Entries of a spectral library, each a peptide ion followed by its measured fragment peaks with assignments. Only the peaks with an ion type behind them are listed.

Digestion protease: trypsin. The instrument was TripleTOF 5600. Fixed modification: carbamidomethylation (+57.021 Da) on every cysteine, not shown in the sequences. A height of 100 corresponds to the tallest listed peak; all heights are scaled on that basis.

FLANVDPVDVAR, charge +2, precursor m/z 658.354
120.082:22 (imm F)
175.121:6 (y1)
229.127:4 (y2-NH3)
233.163:27 (a2)
261.160:25 (b2)
345.225:10 (y3)
429.222:6 (b4-NH3)
446.236:8 (b4)
528.283:6 (y10 2+)
545.315:8 (b5)
656.368:100 (y6)
771.397:62 (y7)
870.462:18 (y8)
967.499:6 (y9-NH3)
1055.537:47 (y10)
Est. probability: 99%

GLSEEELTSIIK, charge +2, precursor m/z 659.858
143.118:40 (a2)
147.113:13 (y1)
171.113:13 (b2)
240.138:7 (b3-H2O)
260.199:26 (y2)
369.173:10 (b4-H2O)
373.280:15 (y3)
431.215:7 (int. ELTS)
460.319:38 (y4)
516.230:12 (b5)
561.361:28 (y5)
574.815:24 (y10 2+)
674.450:27 (y6)
758.366:16 (b7)
803.489:59 (y7)
841.403:16 (b8-H2O)
859.392:16 (b8)
932.528:100 (y8)
1041.489:19 (b10-H2O)
1043.561:9 (y9-H2O)
1061.586:19 (y9)
1130.588:9 (y10-H2O)
1148.611:95 (y10)
1172.621:6 (b11)
Est. probability: 99%

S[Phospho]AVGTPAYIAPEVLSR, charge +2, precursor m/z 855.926
235.108:2 (int. AY)
239.041:3 (b2)
240.135:8 (b3-H3PO4)
297.161:3 (b4-H3PO4)
310.111:4 (a3)
338.112:15 (b3)
375.236:6 (y3)
398.205:10 (b5-H3PO4)
445.249:3 (int. PAYI)
478.177:4 (b5-H2O)
496.184:10 (b5)
608.342:4 (y11 2+)
678.360:3 (y13-H2O 2+)
700.398:22 (y6)
729.358:3 (b8-H3PO4)
771.433:29 (y7)
806.942:13 (prec-H3PO4 2+)
809.317:4 (b8-H2O)
842.441:5 (b9-H3PO4)
846.920:13 (prec-H2O 2+)
884.522:12 (y8)
993.447:3 (b10-H2O)
1047.577:18 (y9)
1118.623:7 (y10)
1215.675:100 (y11)
1373.732:27 (y13)
Est. probability: 99%

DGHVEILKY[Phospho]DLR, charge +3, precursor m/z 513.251
110.073:24 (imm H)
158.092:5 (y1-NH3)
175.120:10 (y1)
195.090:6 (int. GH)
282.121:23 (a3)
310.117:61 (b3)
381.190:18 (a4)
409.185:30 (b4)
423.201:8 (int. GHVE)
510.232:18 (a5)
520.218:12 (b5-H2O)
538.228:80 (b5)
623.319:13 (a6)
633.296:10 (b6-H2O)
651.310:100 (b6)
736.404:6 (a7)
746.390:6 (b7-H2O)
757.323:31 (y5-NH3)
764.394:42 (b7)
774.346:41 (y5)
887.431:4 (y6)
Est. probability: 95%

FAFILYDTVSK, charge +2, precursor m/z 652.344
120.082:87 (imm F)
130.088:17 (y1-NH3)
219.116:47 (b2)
234.143:26 (y2)
333.220:17 (y3)
366.184:26 (b3)
434.257:34 (y4)
451.270:26 (a4)
479.264:49 (b4)
543.303:17 (y9 2+)
549.290:27 (y5)
592.356:13 (b5)
712.352:73 (y6)
825.424:100 (y7)
938.523:86 (y8)
1085.608:70 (y9)
1156.618:30 (y10)
1157.572:4 (b10)
Est. probability: 90%

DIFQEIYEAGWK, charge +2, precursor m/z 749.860
120.081:40 (imm F)
136.074:11 (imm Y)
147.110:11 (y1)
159.092:8 (imm W)
201.122:59 (a2)
229.118:41 (b2)
276.134:44 (int. FQ)
333.188:15 (y2)
376.186:24 (b3)
390.215:35 (y3)
405.177:20 (int. FQE)
461.248:35 (y4)
504.245:11 (b4)
590.291:33 (y5)
615.278:11 (b5-H2O)
627.300:13 (y10-NH3 2+)
633.289:42 (b5)
740.861:12 (prec-H2O 2+)
741.338:10 (prec-NH3 2+)
746.368:38 (b6)
753.355:89 (y6)
866.442:84 (y7)
909.420:10 (b7)
977.465:14 (y8-H2O)
995.486:100 (y8)
1038.479:8 (b8)
1105.531:13 (y9-H2O)
1106.518:32 (y9-NH3)
1109.520:16 (b9)
1123.542:64 (y9)
1166.536:10 (b10)
1270.608:60 (y10)
1352.611:10 (b11)
1498.723:73 (prec)
Est. probability: 90%